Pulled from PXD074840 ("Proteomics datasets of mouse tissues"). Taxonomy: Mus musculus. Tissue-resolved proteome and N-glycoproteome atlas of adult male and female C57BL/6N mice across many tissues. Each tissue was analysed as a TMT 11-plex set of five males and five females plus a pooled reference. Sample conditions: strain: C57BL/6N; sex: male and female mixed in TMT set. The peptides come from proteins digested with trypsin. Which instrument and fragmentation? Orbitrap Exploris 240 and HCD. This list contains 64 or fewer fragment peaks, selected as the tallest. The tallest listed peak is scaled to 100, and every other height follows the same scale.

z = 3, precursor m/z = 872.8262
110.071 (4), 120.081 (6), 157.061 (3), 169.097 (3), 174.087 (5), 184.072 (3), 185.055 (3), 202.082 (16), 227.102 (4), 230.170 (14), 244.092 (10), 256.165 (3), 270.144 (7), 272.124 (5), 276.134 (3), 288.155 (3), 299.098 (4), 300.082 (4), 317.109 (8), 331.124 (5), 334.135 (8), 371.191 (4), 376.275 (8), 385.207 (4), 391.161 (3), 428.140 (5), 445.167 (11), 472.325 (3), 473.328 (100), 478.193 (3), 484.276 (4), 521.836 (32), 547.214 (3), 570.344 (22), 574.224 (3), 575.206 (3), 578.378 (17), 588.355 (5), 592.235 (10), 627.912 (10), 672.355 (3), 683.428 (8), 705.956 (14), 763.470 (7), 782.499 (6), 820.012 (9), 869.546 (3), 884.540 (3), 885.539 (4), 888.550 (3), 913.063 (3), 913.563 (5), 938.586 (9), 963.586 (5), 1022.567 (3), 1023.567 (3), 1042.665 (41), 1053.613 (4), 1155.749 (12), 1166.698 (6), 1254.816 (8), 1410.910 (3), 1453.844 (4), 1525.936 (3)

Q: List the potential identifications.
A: NSDQFVTSVLDGVVLPK[TMT6plex]DPK[TMT6plex]
Assignment confidence: near certain, 99%
Alternative assignments: n/a

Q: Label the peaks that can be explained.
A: 120.081 immonium F; 174.087 a2; 184.072 b2-H2O; 185.055 b2-NH3; 202.082 b2; 230.170 intact tag; 244.092 internal DQ; 256.165 internal GVV; 270.144 internal VTS-H2O; 272.124 internal DGV; 276.134 internal QF; 288.155 internal VTS; 299.098 b3-H2O; 300.082 b3-NH3; 317.109 b3; 331.124 internal SDQ; 371.191 internal DGVV; 376.275 y1; 385.207 internal VLDG; 391.161 internal DQF; 428.140 b4-NH3; 445.167 b4; 473.328 y2; 478.193 internal SDQF; 521.836 y5^2; 570.344 y3-H2O; 574.224 b5-H2O; 575.206 b5-NH3; 578.378 y6^2; 588.355 y3; 592.235 b5; 627.912 y7^2; 683.428 internal LPK[TMT6plex]D; 705.956 y9^2; 763.470 y10^2; 820.012 y11^2; 869.546 y12^2; 913.063 y13^2; 913.563 y13^2 13C; 963.586 y14^2; 1042.665 y5; 1155.749 y6; 1254.816 y7; 1410.910 y9; 1525.936 y10

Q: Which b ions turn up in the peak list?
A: b2, b3, b4 and b5.

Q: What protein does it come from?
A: Carboxylesterase 1F (Ces1f, Q91WU0), residues 313 to 332.